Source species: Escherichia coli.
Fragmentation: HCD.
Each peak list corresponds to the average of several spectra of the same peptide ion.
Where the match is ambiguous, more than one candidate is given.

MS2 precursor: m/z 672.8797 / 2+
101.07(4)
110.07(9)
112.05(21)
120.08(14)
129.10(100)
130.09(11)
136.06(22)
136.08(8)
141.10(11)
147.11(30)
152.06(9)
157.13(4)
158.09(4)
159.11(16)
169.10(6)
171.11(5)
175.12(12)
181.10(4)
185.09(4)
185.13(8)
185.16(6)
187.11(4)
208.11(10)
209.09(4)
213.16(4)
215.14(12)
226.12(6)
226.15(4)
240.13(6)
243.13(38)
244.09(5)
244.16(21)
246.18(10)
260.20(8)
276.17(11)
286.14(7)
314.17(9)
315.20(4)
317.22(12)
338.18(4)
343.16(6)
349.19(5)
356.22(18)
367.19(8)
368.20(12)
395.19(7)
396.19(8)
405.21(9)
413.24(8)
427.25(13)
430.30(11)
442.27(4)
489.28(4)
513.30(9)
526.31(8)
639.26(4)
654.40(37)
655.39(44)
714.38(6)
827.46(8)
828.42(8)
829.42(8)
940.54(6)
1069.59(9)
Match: FKEILNSPTAPK
Confidence in the match: 0.99
Other possibilities: nothing close
PTMs: none; Formula: C62H101N15O18; Share of listed intensity explained: 32%; Cleavages seen: 8 of 11; Order not shown by the fragments: F1-K2, N6-S7, P8-T9
Assigned peaks: y1-H2O at 129.10 | y1 at 147.11 | y2 at 244.16 | imm(F) at 120.08 | b2 at 276.17 | y1-NH3 at 130.09 | y10 at 1069.59 | y5 at 513.30 | b3 at 405.21 | y8 at 827.46 | y7 at 714.38 | y9 at 940.54 | y2-H2O at 226.15 | y3 at 315.20